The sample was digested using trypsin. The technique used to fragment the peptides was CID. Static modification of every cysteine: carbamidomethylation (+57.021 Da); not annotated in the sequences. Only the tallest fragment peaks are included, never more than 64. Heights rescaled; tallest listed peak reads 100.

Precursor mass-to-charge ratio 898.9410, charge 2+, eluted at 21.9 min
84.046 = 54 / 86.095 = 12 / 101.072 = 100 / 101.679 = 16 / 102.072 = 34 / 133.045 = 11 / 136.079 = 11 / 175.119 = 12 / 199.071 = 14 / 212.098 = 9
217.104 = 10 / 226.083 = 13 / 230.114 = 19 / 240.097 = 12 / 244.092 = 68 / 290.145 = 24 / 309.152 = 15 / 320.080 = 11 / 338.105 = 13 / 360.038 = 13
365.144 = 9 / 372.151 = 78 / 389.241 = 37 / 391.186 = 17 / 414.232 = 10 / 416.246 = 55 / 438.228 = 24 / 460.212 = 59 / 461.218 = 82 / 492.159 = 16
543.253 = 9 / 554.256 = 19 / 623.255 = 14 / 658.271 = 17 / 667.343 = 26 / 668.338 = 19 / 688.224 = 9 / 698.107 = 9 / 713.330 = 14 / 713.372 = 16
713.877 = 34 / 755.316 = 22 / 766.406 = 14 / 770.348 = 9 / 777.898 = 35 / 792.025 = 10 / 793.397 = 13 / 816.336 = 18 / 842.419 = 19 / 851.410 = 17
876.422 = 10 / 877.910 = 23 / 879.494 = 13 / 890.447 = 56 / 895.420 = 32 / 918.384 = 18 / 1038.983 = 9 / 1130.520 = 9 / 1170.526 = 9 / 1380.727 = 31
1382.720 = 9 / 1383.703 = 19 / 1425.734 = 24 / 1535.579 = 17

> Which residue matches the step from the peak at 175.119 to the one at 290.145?
The spacing of 115.026 matches aspartate (D), whose residue mass is 115.027.

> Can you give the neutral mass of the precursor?
1795.867 Da [(m/z − 1.00728) × 2].

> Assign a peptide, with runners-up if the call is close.
1. NEQPTGYQLVLYTDR (99%)

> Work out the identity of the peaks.
86.095 Imm-L/I, 101.072 Imm-Q, 175.119 y1, 226.083 b2-H2O, 244.092 b2, 290.145 y2, 372.151 b3, 391.186 y3, 554.256 y4, 667.343 y5, 713.372 y12++, 766.406 y6, 879.494 y7, 918.384 b8, 1425.734 y12